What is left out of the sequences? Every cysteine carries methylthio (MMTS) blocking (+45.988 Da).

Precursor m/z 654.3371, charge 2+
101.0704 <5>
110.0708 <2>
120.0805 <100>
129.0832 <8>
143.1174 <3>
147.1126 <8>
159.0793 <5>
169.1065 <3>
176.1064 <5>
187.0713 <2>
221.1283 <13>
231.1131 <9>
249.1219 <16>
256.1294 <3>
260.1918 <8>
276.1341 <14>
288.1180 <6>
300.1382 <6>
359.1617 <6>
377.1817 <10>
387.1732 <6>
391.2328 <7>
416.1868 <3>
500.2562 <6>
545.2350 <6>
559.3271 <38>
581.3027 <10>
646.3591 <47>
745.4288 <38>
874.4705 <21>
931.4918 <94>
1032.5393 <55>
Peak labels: a2 (101.0704), imm F (120.0805), y1 (147.1126), int. GE (187.0713), int. FT-CO (221.1283), int. FT-H2O (231.1131), int. FT (249.1219), int. SPA (256.1294), b3 (276.1341), int. TGE (288.1180), int. PAM (300.1382), b4 (377.1817), y3 (391.2328), b6-H2O (545.2350), y5 (559.3271), y11-H2O++ (581.3027), y6 (646.3591), y7 (745.4288), y8 (874.4705), y9 (931.4918), y10 (1032.5393)
Candidate sequences:
1) GAFTGEVSPAMIK | 99%
Modifications: none
Theoretical neutral mass: 1306.6591 Da
Intensity explained: 90%
Cleavages seen: 8 of 12

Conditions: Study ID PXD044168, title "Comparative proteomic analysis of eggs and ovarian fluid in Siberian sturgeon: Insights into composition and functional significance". organism=Acipenser baerii. Enzymatic digestion was performed using trypsin. Spectra were acquired on Orbitrap Exploris 480.